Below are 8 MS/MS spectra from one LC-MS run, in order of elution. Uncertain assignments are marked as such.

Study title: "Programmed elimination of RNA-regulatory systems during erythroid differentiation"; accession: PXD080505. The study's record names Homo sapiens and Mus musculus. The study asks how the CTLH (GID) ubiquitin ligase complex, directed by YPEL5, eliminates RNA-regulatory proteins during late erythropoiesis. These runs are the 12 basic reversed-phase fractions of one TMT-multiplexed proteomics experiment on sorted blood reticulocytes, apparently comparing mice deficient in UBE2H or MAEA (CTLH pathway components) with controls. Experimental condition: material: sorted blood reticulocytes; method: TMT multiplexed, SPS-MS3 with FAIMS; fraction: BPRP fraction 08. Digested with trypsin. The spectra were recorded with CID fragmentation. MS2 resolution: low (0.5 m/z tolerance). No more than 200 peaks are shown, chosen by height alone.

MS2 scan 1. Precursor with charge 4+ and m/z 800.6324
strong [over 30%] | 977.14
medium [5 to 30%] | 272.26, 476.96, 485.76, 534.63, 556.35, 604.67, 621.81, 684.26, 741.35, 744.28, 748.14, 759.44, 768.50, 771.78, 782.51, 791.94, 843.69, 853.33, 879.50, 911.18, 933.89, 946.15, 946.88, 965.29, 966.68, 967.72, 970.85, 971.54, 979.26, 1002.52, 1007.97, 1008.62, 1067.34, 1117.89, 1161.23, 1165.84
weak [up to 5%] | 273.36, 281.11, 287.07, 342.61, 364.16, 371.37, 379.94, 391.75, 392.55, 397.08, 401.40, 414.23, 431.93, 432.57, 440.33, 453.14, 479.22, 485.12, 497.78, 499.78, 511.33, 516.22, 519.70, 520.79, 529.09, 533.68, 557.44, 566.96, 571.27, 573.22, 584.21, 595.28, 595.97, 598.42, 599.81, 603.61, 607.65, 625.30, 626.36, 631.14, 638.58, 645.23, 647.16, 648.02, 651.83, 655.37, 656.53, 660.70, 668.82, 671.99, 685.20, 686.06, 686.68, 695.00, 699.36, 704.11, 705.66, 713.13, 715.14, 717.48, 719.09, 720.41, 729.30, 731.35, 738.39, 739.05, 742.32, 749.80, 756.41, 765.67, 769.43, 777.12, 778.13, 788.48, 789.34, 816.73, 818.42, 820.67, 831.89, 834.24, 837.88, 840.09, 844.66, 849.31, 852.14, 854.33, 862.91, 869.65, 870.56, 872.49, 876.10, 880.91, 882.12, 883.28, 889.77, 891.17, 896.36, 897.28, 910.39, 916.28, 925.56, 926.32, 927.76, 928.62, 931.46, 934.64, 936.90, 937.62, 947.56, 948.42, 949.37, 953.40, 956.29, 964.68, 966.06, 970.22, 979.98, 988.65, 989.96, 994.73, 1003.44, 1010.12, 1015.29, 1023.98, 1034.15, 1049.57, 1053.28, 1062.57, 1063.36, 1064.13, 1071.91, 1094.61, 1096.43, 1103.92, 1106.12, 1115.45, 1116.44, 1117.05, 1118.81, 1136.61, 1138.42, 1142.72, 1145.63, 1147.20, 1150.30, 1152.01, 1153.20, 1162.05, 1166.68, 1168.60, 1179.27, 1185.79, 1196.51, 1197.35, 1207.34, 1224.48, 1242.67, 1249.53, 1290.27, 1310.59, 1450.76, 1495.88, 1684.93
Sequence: [TMT6plex]-LAAAQGQTSQGPTQDGGALETSPHEDEPR plus a sodium ion in place of a proton (+21.982 Da), site not determined, fairly confident
Explained peaks:
y2	272.26
y3	401.40
b2	414.23
y4	516.22
b4	556.35
b4 iso1	557.44
y5	645.23
b6	741.35
b6 iso1	742.32
y14^2+	748.14
y6	782.51
b15^2+	853.33
b7	869.65
b7 iso1	870.56
y7	879.50
b18^2+	946.15
b8 or y18-H2O^2+	970.85
b27^3+	977.14
y18^2+	979.26
b19^2+	1002.52
b20^2+ or y9	1067.34
y10	1196.51
b11	1242.67

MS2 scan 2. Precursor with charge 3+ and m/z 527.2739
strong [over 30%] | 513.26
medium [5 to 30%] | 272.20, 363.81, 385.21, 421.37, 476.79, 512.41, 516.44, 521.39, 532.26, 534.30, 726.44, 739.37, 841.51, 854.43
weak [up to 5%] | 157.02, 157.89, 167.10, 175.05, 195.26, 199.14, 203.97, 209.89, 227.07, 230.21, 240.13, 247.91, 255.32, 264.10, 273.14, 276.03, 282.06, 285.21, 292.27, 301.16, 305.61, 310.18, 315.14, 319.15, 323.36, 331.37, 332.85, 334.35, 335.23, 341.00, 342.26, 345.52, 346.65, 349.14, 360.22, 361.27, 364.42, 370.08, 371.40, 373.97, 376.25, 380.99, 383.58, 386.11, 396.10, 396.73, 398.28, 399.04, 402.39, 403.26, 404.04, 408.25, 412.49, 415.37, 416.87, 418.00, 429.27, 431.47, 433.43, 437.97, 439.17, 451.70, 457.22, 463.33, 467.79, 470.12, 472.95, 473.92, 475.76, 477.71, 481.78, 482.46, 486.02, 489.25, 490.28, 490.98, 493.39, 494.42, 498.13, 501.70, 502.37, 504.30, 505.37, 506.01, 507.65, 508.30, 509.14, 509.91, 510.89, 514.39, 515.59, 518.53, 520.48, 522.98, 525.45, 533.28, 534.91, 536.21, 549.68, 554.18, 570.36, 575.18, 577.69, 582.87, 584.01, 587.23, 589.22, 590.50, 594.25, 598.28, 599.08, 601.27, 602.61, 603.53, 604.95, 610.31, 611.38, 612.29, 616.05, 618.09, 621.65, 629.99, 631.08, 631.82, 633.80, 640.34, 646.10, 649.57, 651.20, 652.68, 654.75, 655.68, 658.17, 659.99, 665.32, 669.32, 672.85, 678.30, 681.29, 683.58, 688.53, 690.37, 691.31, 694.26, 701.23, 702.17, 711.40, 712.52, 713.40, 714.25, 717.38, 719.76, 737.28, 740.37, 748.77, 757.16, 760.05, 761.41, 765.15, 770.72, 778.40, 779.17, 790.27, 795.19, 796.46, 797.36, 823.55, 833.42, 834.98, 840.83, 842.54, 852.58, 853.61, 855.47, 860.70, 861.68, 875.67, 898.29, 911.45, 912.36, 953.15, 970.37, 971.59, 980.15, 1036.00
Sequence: [TMT6plex]-APDPEN[Deamidated]GHFLPR, confident
Explained peaks:
y2	272.20
b1	301.16
y5^2+	335.23
y6^2+	363.81
y3	385.21
y3 iso1	386.11
b2	398.28
y7^2+	421.37
y8-H2O^2+	476.79
b3	513.26
b8-NH3^2+	516.44
p-H2O^3+	521.39
y4	532.26
y4 iso1	533.28
y9^2+	534.30
b9^2+	598.28
b4	610.31
b4 iso1	611.38
b10^2+	654.75
y5	669.32
y6	726.44
b5	739.37
b5 iso1	740.37
y7	841.51
y7 iso1	842.54
b6	854.43
b6 iso1	855.47

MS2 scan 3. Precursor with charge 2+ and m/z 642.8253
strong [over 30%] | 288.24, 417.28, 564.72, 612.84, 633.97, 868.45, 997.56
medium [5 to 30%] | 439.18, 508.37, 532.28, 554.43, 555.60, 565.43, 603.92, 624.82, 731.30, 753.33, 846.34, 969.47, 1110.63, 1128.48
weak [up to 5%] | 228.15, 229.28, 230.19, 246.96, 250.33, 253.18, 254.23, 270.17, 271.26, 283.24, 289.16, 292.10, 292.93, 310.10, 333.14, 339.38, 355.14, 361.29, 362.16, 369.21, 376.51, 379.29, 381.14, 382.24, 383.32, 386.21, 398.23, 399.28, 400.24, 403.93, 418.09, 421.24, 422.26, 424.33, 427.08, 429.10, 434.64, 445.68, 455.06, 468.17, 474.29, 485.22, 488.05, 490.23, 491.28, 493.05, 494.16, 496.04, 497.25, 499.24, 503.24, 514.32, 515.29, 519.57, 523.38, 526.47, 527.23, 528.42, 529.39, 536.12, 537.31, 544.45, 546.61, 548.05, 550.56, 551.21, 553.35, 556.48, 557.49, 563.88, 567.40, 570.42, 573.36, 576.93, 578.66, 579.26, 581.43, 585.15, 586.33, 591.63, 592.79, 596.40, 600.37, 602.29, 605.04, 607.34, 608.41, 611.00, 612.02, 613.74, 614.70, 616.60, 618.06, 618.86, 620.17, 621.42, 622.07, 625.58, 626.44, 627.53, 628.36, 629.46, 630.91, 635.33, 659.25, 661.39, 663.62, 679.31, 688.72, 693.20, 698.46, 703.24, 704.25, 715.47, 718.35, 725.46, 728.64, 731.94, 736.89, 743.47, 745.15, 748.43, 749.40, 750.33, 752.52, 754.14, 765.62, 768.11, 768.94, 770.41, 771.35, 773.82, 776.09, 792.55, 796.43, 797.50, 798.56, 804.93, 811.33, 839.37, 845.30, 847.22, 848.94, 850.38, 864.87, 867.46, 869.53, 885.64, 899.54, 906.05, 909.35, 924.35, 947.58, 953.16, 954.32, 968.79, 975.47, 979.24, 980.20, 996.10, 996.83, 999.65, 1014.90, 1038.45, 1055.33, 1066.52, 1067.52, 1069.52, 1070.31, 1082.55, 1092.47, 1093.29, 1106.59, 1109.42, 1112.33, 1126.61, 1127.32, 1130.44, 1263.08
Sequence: [TMT6plex]-MLQEDELR with a sodium ion in place of a proton (+21.982 Da) (unlocalised), fairly confident
Explained peaks:
y2-NH3	271.26
y2	288.24
b1	361.29
b1 iso1	362.16
y3-H2O	399.28
y3-H2O iso1	400.24
y3	417.28
y3 iso1	418.09
y4	532.28
b3	602.29
p-H2O^2+	633.97
b4	753.33
b4 iso1	754.14
b5	868.45
b5 iso1	869.53
a6	969.47
b6	997.56
a7	1082.55
b7	1110.63

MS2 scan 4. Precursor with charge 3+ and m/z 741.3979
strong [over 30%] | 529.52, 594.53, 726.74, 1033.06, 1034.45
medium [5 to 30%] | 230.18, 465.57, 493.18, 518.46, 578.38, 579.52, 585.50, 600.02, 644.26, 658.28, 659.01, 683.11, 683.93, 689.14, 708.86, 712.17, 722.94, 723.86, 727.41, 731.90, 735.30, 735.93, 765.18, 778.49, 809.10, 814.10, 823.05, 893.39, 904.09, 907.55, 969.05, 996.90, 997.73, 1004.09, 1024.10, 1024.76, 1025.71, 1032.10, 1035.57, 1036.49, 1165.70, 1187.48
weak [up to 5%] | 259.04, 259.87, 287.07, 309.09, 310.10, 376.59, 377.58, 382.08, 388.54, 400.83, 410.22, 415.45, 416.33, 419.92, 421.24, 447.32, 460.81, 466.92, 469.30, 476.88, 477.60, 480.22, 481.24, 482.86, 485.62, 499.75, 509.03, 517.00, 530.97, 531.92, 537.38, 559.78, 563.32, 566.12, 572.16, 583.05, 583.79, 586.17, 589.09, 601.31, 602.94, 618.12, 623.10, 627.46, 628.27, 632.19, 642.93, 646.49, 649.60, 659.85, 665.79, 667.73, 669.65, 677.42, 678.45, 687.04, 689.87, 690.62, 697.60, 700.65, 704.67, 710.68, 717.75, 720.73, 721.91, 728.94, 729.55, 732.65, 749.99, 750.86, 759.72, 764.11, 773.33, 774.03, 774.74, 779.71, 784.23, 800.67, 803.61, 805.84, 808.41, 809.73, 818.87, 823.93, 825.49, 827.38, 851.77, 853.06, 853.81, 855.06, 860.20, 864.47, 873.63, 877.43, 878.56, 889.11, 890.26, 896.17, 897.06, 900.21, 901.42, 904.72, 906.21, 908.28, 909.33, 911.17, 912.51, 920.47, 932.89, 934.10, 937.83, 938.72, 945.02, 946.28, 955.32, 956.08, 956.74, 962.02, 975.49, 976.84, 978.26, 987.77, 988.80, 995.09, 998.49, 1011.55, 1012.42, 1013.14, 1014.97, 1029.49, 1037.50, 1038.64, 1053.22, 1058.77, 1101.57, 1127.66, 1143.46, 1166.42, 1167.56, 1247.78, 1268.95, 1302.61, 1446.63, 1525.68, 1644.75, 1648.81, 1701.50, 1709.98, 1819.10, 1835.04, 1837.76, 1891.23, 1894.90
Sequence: [TMT6plex]-GEFK[TMT6plex]DEEETVTTK[TMT6plex] + a sodium ion in place of a proton (+21.982 Da) (site open), fairly confident
Explained peaks:
b2	416.33
b5^2+	518.46
y7^2+	529.52
b3	563.32
y3	578.38
y3 iso1	579.52
b6^2+	583.05
y8^2+	594.53
b7^2+	658.28
y4	677.42
b8^2+	722.94
y5	778.49
b10^2+	823.05
b11^2+	873.63
y11^2+	904.09
y6	907.55
b4	920.47
y8	1187.48

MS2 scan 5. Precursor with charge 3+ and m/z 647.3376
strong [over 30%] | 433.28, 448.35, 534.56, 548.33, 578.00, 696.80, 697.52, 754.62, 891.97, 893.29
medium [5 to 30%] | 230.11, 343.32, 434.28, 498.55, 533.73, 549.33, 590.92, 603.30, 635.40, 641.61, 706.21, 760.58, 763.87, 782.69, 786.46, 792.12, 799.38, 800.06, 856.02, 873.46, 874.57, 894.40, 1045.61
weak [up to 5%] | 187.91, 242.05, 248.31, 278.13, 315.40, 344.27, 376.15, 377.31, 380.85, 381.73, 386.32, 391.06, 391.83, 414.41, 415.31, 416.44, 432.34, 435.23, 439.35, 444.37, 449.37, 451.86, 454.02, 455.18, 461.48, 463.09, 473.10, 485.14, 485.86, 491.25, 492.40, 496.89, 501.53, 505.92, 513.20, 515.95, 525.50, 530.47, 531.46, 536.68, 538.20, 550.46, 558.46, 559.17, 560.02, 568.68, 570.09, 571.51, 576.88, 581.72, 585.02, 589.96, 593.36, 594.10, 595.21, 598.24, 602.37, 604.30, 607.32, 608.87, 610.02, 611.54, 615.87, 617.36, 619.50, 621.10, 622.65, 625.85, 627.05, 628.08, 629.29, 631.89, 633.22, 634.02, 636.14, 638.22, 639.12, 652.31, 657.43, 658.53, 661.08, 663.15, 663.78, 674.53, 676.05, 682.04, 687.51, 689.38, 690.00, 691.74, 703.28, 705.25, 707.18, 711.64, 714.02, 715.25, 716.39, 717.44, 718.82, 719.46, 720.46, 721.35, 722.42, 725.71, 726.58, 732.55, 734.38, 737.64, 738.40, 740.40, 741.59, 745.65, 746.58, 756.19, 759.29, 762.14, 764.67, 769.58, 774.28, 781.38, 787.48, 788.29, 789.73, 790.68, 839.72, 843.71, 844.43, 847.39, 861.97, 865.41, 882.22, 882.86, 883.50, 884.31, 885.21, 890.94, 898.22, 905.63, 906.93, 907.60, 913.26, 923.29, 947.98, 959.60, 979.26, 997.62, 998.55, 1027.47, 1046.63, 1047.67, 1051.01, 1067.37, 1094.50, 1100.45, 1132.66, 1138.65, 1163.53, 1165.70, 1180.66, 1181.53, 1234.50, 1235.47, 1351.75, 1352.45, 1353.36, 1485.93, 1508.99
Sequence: [TMT6plex]-LASGVEGSDIPDDGK[TMT6plex] with a sodium ion in place of a proton (+21.982 Da); the site is not settled, fairly confident
Explained peaks:
b1	343.32
y1	376.15
y5^2+	380.85
b2	414.41
b2 iso1	415.31
y2	433.28
y2 iso1	434.28
y7^2+	505.92
b9^2+	534.56
y3	548.33
b4	558.46
y9^2+	578.00
b10^2+	590.92
p-H2O^3+	641.61
b5	657.43
b12^2+	696.80
y12^2+	720.46
b13^2+	754.62
y5	760.58
y13^2+	763.87
b6	786.46
b6 iso1	787.48
y14^2+	799.38
y6	873.46
y6 iso1	874.57

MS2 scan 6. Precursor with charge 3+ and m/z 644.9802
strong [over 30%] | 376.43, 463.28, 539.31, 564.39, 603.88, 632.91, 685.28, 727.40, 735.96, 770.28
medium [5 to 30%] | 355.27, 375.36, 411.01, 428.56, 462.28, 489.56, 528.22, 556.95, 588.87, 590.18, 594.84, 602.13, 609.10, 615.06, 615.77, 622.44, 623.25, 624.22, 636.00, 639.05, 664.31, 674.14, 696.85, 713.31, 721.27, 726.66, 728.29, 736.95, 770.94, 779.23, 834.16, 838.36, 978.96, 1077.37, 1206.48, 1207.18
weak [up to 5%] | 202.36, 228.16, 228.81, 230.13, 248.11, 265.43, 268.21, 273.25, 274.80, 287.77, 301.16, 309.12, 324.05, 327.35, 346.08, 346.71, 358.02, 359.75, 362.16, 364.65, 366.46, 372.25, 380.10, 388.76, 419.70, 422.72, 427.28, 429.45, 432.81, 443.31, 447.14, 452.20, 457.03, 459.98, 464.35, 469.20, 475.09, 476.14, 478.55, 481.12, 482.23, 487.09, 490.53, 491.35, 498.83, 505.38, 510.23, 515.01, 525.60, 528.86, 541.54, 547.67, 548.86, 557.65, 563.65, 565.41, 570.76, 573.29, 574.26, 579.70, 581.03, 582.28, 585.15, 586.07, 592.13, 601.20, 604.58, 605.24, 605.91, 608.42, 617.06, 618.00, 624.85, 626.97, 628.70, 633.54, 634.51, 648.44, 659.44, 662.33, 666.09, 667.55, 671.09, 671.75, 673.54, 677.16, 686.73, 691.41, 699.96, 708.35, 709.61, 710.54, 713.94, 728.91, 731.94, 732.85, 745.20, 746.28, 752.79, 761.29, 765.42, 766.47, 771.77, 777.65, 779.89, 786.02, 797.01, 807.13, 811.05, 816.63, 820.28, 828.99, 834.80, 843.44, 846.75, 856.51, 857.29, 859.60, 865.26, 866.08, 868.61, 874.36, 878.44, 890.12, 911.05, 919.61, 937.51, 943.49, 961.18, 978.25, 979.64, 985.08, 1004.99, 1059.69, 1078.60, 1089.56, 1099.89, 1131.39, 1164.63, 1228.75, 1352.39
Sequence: C[Carbamidomethyl]SNLC[Carbamidomethyl]TEIVEYTSK[TMT6plex], confident
Explained peaks:
b2	248.11
y1	376.43
y5^2+	428.56
y2	463.28
y2 iso1	464.35
b9^2+	539.31
y3	564.39
y3 iso1	565.41
b10-H2O^2+	594.84
b10^2+	603.88
b11^2+	685.28
y10-H2O^2+ or y10-NH3^2+	721.27
b12-H2O^2+	726.66
y4	727.40
y4 iso1	728.29
b12^2+	735.96
b13-H2O^2+	770.28
y5	856.51
b7	865.26
b7 iso1	866.08
b8	978.25
b9	1077.37
b10	1206.48

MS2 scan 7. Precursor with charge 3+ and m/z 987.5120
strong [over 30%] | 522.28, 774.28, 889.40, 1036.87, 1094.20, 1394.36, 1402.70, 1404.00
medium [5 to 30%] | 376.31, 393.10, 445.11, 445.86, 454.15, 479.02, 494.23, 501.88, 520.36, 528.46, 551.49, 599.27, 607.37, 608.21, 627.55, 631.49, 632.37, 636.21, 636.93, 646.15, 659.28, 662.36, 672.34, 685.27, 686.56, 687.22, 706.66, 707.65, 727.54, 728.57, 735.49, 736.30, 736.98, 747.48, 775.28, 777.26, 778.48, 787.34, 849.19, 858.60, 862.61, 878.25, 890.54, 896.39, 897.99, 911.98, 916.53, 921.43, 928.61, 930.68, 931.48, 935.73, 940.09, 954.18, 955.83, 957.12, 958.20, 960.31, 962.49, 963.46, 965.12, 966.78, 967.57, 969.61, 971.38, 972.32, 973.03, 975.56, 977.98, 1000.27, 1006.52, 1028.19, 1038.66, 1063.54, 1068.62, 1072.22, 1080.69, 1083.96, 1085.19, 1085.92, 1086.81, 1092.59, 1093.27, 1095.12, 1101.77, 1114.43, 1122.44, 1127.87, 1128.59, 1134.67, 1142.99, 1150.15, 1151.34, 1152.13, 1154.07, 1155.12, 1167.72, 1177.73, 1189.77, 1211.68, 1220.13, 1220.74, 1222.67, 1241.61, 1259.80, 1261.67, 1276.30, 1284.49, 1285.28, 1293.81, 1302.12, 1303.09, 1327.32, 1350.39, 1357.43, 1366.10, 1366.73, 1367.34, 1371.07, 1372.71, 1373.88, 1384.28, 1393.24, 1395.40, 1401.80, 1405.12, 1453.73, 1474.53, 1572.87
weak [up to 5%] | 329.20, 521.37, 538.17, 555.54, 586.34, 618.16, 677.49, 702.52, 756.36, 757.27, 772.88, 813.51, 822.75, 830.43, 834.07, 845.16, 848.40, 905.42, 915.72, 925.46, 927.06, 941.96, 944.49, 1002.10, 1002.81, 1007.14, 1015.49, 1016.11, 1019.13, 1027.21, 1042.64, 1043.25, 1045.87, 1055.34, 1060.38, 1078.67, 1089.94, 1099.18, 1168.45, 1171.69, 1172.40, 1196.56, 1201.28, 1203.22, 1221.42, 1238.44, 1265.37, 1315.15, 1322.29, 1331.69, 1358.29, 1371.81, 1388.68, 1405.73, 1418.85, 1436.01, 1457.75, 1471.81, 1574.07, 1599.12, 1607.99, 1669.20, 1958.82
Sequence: unknown

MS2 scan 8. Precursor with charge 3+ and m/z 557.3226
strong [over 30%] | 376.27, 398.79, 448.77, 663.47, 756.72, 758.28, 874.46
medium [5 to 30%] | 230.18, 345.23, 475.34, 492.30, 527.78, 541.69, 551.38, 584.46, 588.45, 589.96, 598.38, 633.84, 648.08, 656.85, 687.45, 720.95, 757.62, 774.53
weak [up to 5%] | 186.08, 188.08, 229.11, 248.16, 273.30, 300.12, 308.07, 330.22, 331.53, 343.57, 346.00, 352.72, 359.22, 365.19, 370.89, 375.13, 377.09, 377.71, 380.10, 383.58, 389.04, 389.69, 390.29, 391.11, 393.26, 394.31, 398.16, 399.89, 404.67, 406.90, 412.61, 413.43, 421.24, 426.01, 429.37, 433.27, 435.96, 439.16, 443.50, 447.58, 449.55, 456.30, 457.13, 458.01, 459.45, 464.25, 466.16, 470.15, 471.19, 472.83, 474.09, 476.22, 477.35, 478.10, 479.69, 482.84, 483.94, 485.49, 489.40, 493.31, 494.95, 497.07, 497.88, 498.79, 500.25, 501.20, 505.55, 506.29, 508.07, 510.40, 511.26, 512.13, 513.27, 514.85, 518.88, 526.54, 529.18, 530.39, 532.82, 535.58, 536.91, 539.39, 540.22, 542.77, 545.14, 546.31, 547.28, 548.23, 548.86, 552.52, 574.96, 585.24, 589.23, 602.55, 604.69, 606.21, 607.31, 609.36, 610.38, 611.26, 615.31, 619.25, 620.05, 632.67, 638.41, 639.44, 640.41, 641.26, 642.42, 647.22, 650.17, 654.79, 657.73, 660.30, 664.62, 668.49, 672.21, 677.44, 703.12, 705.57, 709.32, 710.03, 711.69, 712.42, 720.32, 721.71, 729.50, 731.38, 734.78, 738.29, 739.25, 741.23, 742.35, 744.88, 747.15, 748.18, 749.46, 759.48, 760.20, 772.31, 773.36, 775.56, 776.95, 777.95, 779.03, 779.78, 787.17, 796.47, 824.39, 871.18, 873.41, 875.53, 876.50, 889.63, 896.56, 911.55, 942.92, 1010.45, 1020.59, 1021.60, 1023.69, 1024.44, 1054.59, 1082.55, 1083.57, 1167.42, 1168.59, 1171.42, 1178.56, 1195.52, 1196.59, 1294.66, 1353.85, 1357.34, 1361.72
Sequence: unidentified